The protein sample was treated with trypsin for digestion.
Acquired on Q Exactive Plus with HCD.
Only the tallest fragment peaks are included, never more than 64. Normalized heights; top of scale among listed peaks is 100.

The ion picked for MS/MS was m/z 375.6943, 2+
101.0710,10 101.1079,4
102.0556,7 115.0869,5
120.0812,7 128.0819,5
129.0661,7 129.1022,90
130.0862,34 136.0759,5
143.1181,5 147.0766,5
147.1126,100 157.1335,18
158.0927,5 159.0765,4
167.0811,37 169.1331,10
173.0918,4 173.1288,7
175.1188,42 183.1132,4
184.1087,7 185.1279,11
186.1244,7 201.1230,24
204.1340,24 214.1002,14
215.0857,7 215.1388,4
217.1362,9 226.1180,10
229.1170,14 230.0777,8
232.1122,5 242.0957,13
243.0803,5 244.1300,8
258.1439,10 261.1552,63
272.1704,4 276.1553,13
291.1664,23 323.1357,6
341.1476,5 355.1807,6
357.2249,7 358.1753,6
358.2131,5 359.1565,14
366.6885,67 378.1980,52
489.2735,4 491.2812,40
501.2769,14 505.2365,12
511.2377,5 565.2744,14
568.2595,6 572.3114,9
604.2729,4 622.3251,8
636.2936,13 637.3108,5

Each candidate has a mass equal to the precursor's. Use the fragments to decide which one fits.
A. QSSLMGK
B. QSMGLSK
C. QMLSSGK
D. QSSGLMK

Candidate C, QMLSSGK. Compare the matched b and y ions: 4 for A, 3 for B, 7 for C and 3 for D.

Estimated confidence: 99%
Fragment ions:
101.07  a1
101.11  imm K
129.10  y1-H2O
130.09  y1-NH3
147.11  y1
186.12  y2-H2O
204.13  y2
232.11  a2
242.10  b2-H2O
243.08  b2-NH3
291.17  y3
355.18  b3-H2O
366.69  precursor-H2O++
378.20  y4
491.28  y5
604.27  b6
622.33  y6